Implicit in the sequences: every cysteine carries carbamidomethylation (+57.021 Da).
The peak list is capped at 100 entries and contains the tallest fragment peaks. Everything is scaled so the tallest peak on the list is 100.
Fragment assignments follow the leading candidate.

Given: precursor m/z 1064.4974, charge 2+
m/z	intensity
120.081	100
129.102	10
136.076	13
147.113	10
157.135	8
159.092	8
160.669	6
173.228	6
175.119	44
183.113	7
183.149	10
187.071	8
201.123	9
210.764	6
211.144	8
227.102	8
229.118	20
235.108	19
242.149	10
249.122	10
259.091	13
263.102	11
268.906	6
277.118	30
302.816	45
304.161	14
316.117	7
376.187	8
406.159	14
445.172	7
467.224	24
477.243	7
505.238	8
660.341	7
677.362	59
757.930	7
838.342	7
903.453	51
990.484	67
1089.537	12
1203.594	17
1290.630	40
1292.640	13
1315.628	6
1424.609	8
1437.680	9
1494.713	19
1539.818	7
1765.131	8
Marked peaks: 175.119 y1 +R, 304.161 y2 +E, 467.224 y3 +Y, 677.362 y5 +PI, 903.453 y7 +PE, 990.484 y8 +S, 1203.594 y10 +NV, 1290.630 y11 +S, 1437.680 y12 +F, 1494.713 y13 +G, 229.118 b2 +LD, 376.187 b3 +F, 660.341 y5-NH3, 201.123 a2, 183.149 int. PI-CO, 187.071 int. EG, 211.144 int. PI, 227.102 int. PE, 235.108 int. FS, 249.122 int. FE-CO, 259.091 int. EE, 263.102 int. DF, 277.118 int. FE, 406.159 int. FEE, 120.081 imm(F), 136.076 imm(Y)
Potential peptides:
#1 LDFEEGFSNVSPEPIYER 0.99
Modified residues: none; Elemental formula: C96H138N22O33; Theoretical neutral mass: 2126.9797 Da; Precursor error: +0.3 ppm; Matched intensity: 74%; Backbone bonds with an ion: 12 of 17; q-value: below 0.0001; Residues whose order the peaks leave open: L1-D2, N9-V10, P12-E13, P14-I15

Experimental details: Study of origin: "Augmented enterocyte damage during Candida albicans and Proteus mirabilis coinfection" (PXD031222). The study's record names Candida albicans and Proteus mirabilis HI4320. Sample details: strain: HI4320; medium: KBM cell culture medium; treatment: none (unconditioned medium); time: 5 h. Protease used: trypsin. Instrument: Q Exactive HF.